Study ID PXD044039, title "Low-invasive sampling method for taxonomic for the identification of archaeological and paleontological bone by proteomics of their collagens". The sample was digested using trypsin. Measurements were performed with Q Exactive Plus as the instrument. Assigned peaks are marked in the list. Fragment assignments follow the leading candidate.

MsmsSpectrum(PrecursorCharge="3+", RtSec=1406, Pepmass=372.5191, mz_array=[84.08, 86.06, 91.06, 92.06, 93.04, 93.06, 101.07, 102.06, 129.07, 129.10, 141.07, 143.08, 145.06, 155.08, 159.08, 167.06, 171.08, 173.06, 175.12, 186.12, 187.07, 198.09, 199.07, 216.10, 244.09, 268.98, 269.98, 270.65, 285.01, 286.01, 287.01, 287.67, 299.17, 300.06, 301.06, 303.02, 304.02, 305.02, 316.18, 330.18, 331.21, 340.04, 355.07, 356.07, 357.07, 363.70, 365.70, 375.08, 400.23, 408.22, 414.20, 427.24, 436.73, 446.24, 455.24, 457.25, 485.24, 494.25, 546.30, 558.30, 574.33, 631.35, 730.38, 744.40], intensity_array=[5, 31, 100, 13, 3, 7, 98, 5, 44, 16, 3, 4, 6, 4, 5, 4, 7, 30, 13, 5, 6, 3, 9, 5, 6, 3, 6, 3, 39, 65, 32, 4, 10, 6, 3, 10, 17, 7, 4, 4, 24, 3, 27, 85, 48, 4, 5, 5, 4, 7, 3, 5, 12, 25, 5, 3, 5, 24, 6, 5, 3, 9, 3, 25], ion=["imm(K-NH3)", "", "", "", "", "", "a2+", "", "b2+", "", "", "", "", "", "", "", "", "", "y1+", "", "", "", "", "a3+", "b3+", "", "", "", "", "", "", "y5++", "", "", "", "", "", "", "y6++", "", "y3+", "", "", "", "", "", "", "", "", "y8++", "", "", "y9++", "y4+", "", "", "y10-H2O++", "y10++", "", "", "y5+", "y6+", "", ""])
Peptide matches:
#1 GADGSPGKDGVR | 50%
#2 GADGAP(+15.99)GKDGVR | 40%
More than one sequence is compatible with the scan.
Observed mass: 1114.535 Da